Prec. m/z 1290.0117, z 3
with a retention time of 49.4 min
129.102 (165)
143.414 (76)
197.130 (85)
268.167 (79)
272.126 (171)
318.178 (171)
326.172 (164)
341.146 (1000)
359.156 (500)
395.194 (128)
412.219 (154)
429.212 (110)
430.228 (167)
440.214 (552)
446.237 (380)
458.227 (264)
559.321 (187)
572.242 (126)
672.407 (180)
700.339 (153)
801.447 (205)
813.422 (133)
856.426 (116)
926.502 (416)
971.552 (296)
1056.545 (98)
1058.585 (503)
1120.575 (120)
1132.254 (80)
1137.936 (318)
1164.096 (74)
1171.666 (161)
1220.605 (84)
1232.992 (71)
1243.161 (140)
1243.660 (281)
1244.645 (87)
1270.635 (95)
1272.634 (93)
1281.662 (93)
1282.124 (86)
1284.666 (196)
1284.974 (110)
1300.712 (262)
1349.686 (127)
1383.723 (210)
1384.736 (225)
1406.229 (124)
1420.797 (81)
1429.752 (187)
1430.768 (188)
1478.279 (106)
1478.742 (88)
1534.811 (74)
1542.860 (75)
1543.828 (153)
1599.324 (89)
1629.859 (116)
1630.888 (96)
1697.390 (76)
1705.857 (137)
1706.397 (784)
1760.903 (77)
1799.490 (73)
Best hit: GDVSVPVEMDKILPEKIQEMSLEEISGIELIQGNK
P(correct): 50%
Competing matches: GDVSVPVEMDKIIPEKIQEMSLEEISGIELIQGNK 50%
I/L variants: identical fragment masses.
Observed mass: 3867.013 Da
Ions assigned (best match):
318.178: y3+
446.237: y4+
559.321: y5+
672.407: y6+
801.447: y7+
971.552: y9+
1058.585: y10+
1171.666: y11+
1300.712: y12+
1429.752: y13+
1542.860: y14+
1629.859: y15+
1760.903: y16+
1243.161: y22++
272.126: b3+
359.156: b4+
458.227: b5+
1270.635: b12+
1383.723: b13+
1284.666: b23++
129.102: y1-H2O+
429.212: y4-NH3+
1534.811: y27-NH3++
1599.324: y28-NH3++
1697.390: y30-NH3++
341.146: b4-H2O+
440.214: b5-H2O+
430.228: a5+
197.130: internal VP
326.172: internal PVE
572.242: internal PVEMD
700.339: internal PVEMDK
1243.660: y22++ 13C
1384.736: b13+ 13C
1430.768: y13+ 13C

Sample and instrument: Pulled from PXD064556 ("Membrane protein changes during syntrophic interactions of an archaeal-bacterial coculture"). The study's record names Nitratidesulfovibrio vulgaris str. Hildenborough and Methanococcus maripaludis S2. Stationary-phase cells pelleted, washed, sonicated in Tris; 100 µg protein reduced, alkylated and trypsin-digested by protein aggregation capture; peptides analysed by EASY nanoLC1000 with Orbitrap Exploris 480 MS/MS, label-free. Recorded for this sample: treatment: monoculture; material: whole cells; medium: CCMA medium, anaerobic, 37 °C; time: stationary phase. Protease: trypsin. These are HCD spectra acquired on Orbitrap Exploris 480.